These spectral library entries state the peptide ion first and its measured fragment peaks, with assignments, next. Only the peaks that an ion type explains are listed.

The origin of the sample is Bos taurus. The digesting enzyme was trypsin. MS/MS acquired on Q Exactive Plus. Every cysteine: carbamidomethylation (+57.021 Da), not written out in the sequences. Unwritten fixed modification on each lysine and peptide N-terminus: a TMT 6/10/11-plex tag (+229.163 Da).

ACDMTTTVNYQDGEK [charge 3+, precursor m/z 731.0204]
104.05 9 imm M
136.08 42 imm Y
230.17 100 whole tag
273.21 8 a1
301.21 9 b1
376.27 37 y1
505.32 7 y2
562.34 36 y3
576.26 48 b3
677.36 30 y4
707.30 28 b4
788.40 12 y5-NH3
805.42 11 y5
808.35 17 b5
891.38 8 b6-H2O
909.40 12 b6
992.43 18 b7-H2O
1010.45 13 b7
1082.52 8 y7
Assignment confidence: almost certain

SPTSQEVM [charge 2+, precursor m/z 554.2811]
101.07 10 imm Q
102.06 19 imm E
150.06 16 y1
230.17 100 whole tag
317.20 23 b1
497.29 11 b3-H2O
515.30 22 b3
584.32 11 b4-H2O
602.33 16 b4
702.40 11 a5
730.39 26 b5
859.43 28 b6
Assignment confidence: almost certain

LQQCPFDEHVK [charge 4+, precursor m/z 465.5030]
101.07 24 imm Q
110.07 56 imm H
120.08 17 imm F
133.04 56 imm C(cam)
217.13 31 PF-CO internal
230.17 96 whole tag
245.13 9 PF internal
267.11 11 EH internal
306.70 30 y3 2+
315.26 27 a1
343.25 89 b1
360.15 21 PFD internal
362.22 9 y4-H2O 2+
376.27 100 y1
428.74 14 y5 2+
471.31 96 b2
475.34 60 y2
502.27 18 y6 2+
550.80 36 y7 2+
571.38 11 a3
582.34 13 b3-NH3
599.37 35 b3
612.40 26 y3
626.26 10 PFDEH internal
Assignment confidence: almost certain